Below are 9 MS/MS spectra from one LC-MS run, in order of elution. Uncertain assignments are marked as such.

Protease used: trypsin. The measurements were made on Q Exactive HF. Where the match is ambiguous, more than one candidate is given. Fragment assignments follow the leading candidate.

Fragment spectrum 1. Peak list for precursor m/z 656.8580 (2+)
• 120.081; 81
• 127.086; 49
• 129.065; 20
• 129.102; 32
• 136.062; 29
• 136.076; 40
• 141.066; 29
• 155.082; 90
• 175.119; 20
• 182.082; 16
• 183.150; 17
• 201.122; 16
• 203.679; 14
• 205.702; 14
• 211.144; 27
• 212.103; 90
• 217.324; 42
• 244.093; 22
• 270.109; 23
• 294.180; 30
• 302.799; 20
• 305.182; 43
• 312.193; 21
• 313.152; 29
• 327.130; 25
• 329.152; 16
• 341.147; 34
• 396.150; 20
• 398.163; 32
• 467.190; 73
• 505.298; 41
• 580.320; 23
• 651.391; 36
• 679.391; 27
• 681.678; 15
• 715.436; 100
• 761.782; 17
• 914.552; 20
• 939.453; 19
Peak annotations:
305.182 y3
505.298 y5
715.436 y7
155.082 b2
212.103 b3
341.147 b4
398.163 b5
129.102 y1-H2O
201.122 y2-NH3
467.190 b6-H2O
127.086 a2
313.152 a4
183.150 int. IP-CO
211.144 int. IP
244.093 int. GGE
294.180 int. PLT-H2O
312.193 int. PLT
Top candidate: (+26)-AGGEGSIPLTVSAK (prob. 0.90)

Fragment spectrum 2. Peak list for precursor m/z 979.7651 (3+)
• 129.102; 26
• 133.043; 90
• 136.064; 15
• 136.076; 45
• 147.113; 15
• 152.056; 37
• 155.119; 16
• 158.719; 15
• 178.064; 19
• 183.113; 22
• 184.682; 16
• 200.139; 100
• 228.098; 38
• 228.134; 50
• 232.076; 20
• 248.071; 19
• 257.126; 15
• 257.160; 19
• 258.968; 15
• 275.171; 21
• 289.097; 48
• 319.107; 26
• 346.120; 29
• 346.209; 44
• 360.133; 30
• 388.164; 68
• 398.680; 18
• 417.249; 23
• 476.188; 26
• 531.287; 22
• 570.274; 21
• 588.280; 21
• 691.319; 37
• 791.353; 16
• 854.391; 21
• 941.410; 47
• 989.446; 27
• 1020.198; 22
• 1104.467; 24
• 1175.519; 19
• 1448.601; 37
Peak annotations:
147.113 y1
275.171 y2
346.209 y3
417.249 y4
531.287 y5
691.319 y6
854.391 y7
941.410 y8
1104.467 y9
1175.519 y10
1448.601 y13
228.134 b2
388.164 b3
588.280 b5
989.446 b9
129.102 y1-H2O
257.160 y2-H2O
570.274 b5-H2O
200.139 a2
232.076 int. AC(cam)
248.071 int. C(cam)S
257.126 int. NAA
289.097 int. C(cam)Q
346.120 int. C(cam)NA
360.133 int. QAC(cam)
133.043 immonium C(cam)
136.076 immonium Y
Top candidate: NLC(cam)SLDSQAC(cam)QVITN(deam)GAYSYC(cam)NAAQK (prob. 0.90)

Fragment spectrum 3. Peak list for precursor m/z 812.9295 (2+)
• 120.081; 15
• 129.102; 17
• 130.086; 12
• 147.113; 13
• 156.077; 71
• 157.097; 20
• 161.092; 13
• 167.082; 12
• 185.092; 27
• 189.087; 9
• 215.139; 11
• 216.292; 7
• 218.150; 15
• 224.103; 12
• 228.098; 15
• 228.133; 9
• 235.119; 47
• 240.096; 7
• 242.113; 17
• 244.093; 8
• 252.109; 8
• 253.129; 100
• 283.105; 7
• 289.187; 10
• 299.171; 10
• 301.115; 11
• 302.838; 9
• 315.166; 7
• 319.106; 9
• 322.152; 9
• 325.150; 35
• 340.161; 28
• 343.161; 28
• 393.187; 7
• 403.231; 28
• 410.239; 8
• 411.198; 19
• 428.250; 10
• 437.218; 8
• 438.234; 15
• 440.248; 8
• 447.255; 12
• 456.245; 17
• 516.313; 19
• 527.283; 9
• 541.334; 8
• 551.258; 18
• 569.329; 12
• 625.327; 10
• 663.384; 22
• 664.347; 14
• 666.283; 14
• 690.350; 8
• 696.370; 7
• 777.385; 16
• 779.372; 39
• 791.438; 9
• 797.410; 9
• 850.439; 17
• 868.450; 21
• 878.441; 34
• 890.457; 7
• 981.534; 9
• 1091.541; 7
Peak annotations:
156.077 y1
253.129 y2
340.161 y3
411.198 y4
625.327 y6
696.370 y7
797.410 y8
868.450 y9
981.534 y10
189.087 b2
235.119 y2-H2O
322.152 y3-H2O
393.187 y4-H2O
850.439 y9-H2O
161.092 a2
224.103 int. PSG-H2O
242.113 int. PSG
343.161 int. PSGT
456.245 int. PSGTL
569.329 int. PSGTLL
Top candidate: TSPSGTLLATATLASPH (prob. 0.98)

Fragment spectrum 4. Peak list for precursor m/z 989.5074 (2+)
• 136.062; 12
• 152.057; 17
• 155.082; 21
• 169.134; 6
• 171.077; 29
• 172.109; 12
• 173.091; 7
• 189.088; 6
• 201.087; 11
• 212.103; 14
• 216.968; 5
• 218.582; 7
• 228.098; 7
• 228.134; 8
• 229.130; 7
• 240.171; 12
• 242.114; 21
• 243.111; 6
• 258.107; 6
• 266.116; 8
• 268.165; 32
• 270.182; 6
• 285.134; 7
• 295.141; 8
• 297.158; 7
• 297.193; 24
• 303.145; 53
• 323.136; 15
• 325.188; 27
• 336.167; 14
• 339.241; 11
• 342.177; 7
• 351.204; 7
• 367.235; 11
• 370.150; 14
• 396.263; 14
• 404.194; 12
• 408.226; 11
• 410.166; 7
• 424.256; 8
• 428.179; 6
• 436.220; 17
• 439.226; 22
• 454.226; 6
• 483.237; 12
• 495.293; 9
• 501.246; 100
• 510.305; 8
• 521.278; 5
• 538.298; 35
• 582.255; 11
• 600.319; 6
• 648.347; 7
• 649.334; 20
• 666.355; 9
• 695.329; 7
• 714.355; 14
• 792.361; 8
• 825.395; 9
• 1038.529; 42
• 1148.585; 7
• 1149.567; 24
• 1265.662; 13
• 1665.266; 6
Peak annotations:
303.145 y2
404.194 y3
501.246 y4
600.319 y5
714.355 y6
1038.529 y9
1265.662 y11
189.088 b2
285.134 y2-H2O
483.237 y4-H2O
825.395 y7-NH3
1148.585 y10-H2O
1149.567 y10-NH3
171.077 b2-H2O
242.114 b3-H2O
428.179 b5-H2O
582.255 b7-H2O
695.329 b8-H2O
155.082 int. GP
173.091 int. TA
201.087 int. AE
212.103 int. GPG
228.134 int. VQ
243.111 int. QN
258.107 int. AEG
268.165 int. PGL
270.182 int. GLV
325.188 int. VQP
336.167 int. PTH
342.177 int. VQN
367.235 int. PGLV
424.256 int. VQPV
495.293 int. PGLVQ
538.298 int. PVQNV
Top candidate: STAEGPGLVQPVQNVPTHF (prob. 0.90)

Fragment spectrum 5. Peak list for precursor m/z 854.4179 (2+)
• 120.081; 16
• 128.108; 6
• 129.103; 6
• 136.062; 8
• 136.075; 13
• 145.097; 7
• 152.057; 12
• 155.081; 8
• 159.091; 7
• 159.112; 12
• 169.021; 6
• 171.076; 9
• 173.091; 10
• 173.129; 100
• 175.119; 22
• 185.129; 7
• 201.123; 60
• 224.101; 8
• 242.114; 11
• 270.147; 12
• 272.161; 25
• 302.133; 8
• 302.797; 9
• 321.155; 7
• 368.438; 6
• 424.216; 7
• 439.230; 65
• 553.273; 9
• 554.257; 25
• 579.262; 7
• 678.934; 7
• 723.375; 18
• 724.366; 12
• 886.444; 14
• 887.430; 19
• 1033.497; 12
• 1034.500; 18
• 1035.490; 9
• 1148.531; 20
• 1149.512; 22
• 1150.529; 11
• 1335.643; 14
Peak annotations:
175.119 y1
439.230 y3
554.257 y4
724.366 y6
887.430 y7
1034.500 y8
1149.512 y9
1335.643 y11
201.123 b2
272.161 b3
321.155 y2-NH3
173.129 a2
145.097 int. AT-CO
155.081 int. AT-H2O
173.091 int. AT
185.129 int. IA
302.133 int. SVD
120.081 immonium F
136.075 immonium Y
Top candidate: SIATSVDFYGIN(deam)TYR (prob. 0.98)

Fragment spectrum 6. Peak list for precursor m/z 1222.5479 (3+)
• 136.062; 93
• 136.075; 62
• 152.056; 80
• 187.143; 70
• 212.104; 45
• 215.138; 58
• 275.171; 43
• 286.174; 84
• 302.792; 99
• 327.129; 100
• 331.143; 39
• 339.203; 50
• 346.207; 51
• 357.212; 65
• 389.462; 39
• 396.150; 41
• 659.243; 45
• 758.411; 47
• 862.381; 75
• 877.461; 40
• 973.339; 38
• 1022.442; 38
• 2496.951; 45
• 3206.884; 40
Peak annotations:
275.171 y2
346.207 y3
862.381 y8
215.138 b2
286.174 b3
357.212 b4
339.203 b4-H2O
187.143 a2
212.104 int. PN
327.129 int. PND
331.143 int. LC(cam)G
659.243 int. PNDC(cam)TA
136.075 immonium Y
Top candidate: TIAAIQYLC(cam)GLYPNDC(cam)TAITDN(deam)GNYGNC(cam)NAAQK (prob. 0.40) or TIAAIQYLC(cam)GLYPN(deam)DC(cam)TAITDNGNYGNC(cam)NAAQK (prob. 0.10) or TIAAIQYLC(cam)GLYPNDC(cam)TAITDNGN(deam)YGNC(cam)NAAQK (prob. 0.05) or another sequence or form (prob. 0.45)

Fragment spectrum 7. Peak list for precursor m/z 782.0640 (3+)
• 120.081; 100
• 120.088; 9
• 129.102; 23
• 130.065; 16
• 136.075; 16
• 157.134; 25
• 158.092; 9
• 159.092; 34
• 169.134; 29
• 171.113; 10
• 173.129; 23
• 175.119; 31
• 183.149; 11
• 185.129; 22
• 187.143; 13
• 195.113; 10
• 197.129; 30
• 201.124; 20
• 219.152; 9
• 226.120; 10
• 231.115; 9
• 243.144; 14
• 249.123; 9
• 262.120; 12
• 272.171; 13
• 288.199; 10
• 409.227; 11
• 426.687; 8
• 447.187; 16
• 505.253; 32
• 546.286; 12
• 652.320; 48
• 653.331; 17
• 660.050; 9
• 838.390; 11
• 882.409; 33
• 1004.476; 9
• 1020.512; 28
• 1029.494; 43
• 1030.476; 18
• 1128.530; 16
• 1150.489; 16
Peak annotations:
175.119 y1
288.199 y2
505.253 y4
652.320 y5
882.409 y7
1029.494 y8
1128.530 y9
185.129 b2
1020.512 b9
158.092 y1-NH3
157.134 a2
169.134 int. PV-CO
197.129 int. PV
243.144 int. NK
249.123 int. FT
447.187 int. PYDA
120.081 immonium F
136.075 immonium Y
Top candidate: ALFNKPYDAPVVFTEFGC(cam)IR (prob. 0.90)

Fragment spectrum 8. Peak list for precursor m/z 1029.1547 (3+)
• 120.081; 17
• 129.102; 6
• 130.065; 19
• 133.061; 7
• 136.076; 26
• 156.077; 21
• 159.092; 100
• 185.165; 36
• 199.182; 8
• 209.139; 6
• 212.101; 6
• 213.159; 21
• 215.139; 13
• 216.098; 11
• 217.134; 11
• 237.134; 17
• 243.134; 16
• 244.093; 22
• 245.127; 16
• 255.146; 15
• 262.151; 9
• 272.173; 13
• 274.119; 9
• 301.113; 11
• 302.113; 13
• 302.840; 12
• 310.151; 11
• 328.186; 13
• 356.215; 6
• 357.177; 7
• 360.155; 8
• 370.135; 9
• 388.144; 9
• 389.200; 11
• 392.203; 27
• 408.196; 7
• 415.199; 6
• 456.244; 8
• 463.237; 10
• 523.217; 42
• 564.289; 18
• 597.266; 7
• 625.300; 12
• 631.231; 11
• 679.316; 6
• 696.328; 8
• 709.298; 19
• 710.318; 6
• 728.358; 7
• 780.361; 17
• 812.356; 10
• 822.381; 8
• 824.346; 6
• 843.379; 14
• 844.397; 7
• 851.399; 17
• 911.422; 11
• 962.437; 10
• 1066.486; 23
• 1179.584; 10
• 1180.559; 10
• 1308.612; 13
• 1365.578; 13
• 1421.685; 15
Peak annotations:
156.077 y1
255.146 y2
392.203 y3
463.237 y4
564.289 y5
679.316 y6
780.361 y7
851.399 y8
1066.486 y10
1179.584 y11
1308.612 y12
1421.685 y13
213.159 b2
328.186 b3
456.244 b4
728.358 b7
843.379 b8
1365.578 b12
237.134 y2-H2O
962.437 y9-NH3
185.165 a2
215.139 int. IE-CO
216.098 int. SQ
217.134 int. PF-CO
243.134 int. IE
244.093 int. DQ
245.127 int. PF
274.119 int. DW-CO
301.113 int. DQG
302.113 int. DW
310.151 int. TAH
356.215 int. IIE
357.177 int. IDQ
360.155 int. DPF
388.144 int. DQGS
415.199 int. DWI
523.217 int. DPFY
709.298 int. PFYDW
822.381 int. PFYDWI
120.081 immonium F
136.076 immonium Y
159.092 immonium W
Top candidate: VIDQGSQDPFYDWIIELSQATDTAHVH (prob. 0.99)

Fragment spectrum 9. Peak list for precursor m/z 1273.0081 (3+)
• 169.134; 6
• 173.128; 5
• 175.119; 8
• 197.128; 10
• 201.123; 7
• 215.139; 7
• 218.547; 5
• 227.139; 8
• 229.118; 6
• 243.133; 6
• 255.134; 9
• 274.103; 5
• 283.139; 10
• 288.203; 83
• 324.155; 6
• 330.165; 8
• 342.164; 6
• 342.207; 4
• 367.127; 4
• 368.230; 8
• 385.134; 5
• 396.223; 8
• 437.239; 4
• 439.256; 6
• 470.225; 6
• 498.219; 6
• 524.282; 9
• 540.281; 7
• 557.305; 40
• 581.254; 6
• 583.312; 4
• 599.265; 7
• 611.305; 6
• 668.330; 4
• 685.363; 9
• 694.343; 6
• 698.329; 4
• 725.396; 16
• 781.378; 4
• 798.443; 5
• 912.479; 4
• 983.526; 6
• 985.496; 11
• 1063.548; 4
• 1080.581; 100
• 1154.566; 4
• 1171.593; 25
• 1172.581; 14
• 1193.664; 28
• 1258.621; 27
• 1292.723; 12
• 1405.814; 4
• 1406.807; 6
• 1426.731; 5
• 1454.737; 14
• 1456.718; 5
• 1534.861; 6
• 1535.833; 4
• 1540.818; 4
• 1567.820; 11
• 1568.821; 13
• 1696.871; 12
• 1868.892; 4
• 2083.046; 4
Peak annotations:
175.119 y1
288.203 y2
557.305 y5
685.363 y6
798.443 y7
912.479 y8
983.526 y9
1080.581 y10
1193.664 y11
1292.723 y12
1405.814 y13
1534.861 y14
255.134 b2
342.164 b3
725.396 b6
985.496 b8
1171.593 b9
1258.621 b10
1454.737 b12
1567.820 b13
1696.871 b14
1868.892 b16
2083.046 b18
540.281 y5-NH3
668.330 y6-NH3
1063.548 y10-NH3
324.155 b3-H2O
437.239 b4-H2O
1154.566 b9-NH3
227.139 a2
169.134 int. PV-CO
173.128 int. LS-CO
197.128 int. PV
201.123 int. LS
215.139 int. TL
229.118 int. VE
243.133 int. IE
274.103 int. GDT
283.139 int. PAN
330.165 int. DTL
396.223 int. LPAN
439.256 int. PVIE
524.282 int. PANLQ
611.305 int. PVIEGD
1406.807 y13 M+1
1568.821 b13 M+1
Top candidate: (+26)-DLSLNRPYWSPVIEGDTLTVELVLPANLQPGDLR (prob. 0.85) or another sequence or form (prob. 0.15)